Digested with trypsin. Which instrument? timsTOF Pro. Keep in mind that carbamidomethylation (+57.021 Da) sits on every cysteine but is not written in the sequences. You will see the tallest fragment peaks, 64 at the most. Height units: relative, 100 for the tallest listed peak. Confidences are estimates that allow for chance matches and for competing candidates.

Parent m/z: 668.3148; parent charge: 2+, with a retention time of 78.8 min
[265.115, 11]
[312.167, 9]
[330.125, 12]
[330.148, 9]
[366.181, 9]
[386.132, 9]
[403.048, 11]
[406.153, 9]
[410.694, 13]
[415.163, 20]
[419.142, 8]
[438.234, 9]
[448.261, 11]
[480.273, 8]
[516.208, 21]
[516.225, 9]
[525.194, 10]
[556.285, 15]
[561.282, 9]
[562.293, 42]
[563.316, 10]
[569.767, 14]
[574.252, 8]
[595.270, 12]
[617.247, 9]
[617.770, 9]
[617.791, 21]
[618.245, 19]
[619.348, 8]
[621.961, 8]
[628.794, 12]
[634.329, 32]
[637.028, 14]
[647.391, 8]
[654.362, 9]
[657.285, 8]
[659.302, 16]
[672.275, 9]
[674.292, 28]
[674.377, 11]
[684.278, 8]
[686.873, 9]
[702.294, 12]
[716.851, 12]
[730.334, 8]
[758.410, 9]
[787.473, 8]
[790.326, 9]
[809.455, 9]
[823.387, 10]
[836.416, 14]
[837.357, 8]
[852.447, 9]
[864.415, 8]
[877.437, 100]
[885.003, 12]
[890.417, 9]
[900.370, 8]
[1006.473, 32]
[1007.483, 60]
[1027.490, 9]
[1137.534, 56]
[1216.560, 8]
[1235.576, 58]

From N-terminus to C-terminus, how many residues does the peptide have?
Its length is 11 residues.

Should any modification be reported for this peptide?
No reportable modification.

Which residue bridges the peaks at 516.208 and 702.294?
Peak-to-peak difference 186.086; matches tryptophan (W), residue mass 186.079.

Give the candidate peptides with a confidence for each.
1. TPMEGWWGMIK: 99%

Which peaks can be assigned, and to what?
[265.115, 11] unknown
[312.167, 9] unknown
[330.125, 12] unknown
[330.148, 9] b3
[366.181, 9] unknown
[386.132, 9] unknown
[403.048, 11] unknown
[406.153, 9] unknown
[410.694, 13] unknown
[415.163, 20] internal PMEG
[419.142, 8] unknown
[438.234, 9] unknown
[448.261, 11] y4
[480.273, 8] unknown
[516.208, 21] b5
[516.225, 9] unknown
[525.194, 10] unknown
[556.285, 15] unknown
[561.282, 9] unknown
[562.293, 42] unknown
[563.316, 10] unknown
[569.767, 14] unknown
[574.252, 8] unknown
[595.270, 12] unknown
[617.247, 9] unknown
[617.770, 9] unknown
[617.791, 21] y10++
[618.245, 19] unknown
[619.348, 8] unknown
[621.961, 8] unknown
[628.794, 12] unknown
[634.329, 32] y5
[637.028, 14] unknown
[647.391, 8] unknown
[654.362, 9] unknown
[657.285, 8] unknown
[659.302, 16] p-H2O++
[672.275, 9] unknown
[674.292, 28] unknown
[674.377, 11] unknown
[684.278, 8] b6-H2O
[686.873, 9] unknown
[702.294, 12] b6
[716.851, 12] unknown
[730.334, 8] unknown
[758.410, 9] unknown
[787.473, 8] unknown
[790.326, 9] unknown
[809.455, 9] unknown
[823.387, 10] unknown
[836.416, 14] unknown
[837.357, 8] unknown
[852.447, 9] unknown
[864.415, 8] unknown
[877.437, 100] y7
[885.003, 12] unknown
[890.417, 9] unknown
[900.370, 8] unknown
[1006.473, 32] y8
[1007.483, 60] unknown
[1027.490, 9] unknown
[1137.534, 56] y9
[1216.560, 8] y10-H2O
[1235.576, 58] unknown

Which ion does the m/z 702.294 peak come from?
You are looking at b6 at m/z 702.294, which corresponds to the first 6 residues (TPMEGW), charge 1+.